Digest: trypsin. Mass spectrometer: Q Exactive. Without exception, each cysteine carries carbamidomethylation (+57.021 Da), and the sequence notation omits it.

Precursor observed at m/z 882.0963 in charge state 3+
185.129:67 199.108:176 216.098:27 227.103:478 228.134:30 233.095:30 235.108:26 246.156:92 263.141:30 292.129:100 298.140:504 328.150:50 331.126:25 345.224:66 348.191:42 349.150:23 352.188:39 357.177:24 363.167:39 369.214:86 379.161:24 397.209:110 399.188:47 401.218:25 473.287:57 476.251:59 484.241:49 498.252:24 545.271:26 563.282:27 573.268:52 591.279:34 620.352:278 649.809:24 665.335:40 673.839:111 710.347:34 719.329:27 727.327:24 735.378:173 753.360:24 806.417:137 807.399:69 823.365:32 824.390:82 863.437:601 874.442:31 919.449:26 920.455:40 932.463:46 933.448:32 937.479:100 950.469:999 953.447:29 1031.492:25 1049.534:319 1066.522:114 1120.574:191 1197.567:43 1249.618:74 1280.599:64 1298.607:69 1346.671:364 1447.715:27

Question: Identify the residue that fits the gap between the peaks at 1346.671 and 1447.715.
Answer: For a gap of 101.044, the match is threonine (T), with residue mass 101.048.

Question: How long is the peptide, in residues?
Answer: 24 residues.

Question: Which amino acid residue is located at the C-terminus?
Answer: Arginine (R)

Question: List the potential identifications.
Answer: {"IAYQSFNLEMTPEAVSGADFQVAR": 0.99}

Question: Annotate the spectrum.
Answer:
mz,ion
246.156,y2+
345.224,y3+
473.287,y4+
620.352,y5+
735.378,y6+
806.417,y7+
863.437,y8+
950.469,y9+
1049.534,y10+
1120.574,y11+
1249.618,y12+
1346.671,y13+
673.839,y13++
1447.715,y14+
185.129,b2+
348.191,b3+
476.251,b4+
563.282,b5+
710.347,b6+
824.390,b7+
937.479,b8+
1066.522,b9+
1197.567,b10+
1298.607,b11+
932.463,y9-H2O+
933.448,y9-NH3+
545.271,b5-H2O+
920.455,b8-NH3+
1280.599,b11-H2O+
199.108,int. TP
216.098,int. QS
227.103,int. PE
228.134,int. NL
233.095,int. MT
235.108,int. AY
292.129,int. YQ
298.140,int. PEA
328.150,int. TPE
331.126,int. SGAD
349.150,int. SFN
357.177,int. NLE
363.167,int. AYQ
379.161,int. YQS
397.209,int. PEAV
399.188,int. TPEA
484.241,int. PEAVS

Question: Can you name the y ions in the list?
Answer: y2, y3, y4, y5, y6, y7, y8, y9, y10, y11, y12, y13 and y14.